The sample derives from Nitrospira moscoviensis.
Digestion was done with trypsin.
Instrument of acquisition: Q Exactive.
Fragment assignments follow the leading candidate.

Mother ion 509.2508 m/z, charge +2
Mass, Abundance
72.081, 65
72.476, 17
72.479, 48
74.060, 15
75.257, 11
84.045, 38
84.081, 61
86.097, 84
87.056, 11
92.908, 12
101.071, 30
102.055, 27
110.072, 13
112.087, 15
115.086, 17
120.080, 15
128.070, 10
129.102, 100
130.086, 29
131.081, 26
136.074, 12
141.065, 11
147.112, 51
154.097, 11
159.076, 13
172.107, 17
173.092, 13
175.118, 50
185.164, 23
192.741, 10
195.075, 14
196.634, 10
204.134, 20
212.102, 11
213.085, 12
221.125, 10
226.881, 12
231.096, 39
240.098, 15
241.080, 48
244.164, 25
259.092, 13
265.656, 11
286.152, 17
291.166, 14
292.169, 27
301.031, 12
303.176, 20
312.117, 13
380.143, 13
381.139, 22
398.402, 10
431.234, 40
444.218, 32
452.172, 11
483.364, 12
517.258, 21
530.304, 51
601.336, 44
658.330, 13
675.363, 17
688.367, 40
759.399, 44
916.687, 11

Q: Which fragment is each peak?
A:
72.081  imm V
530.304  y4
175.118  y1
241.080  b2-H2O
601.336  y5
759.399  y7
688.367  y6
431.234  y3
231.096  a2
84.045  imm E-H2O
101.071  imm Q
102.055  a1
303.176  y2
286.152  y2-NH3
112.087  imm R-NH3
312.117  b3-H2O
259.092  b2
265.656  y4^2

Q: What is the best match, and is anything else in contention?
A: EEASAVQQR (confidence 99%)

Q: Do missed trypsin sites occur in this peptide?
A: The peptide contains none.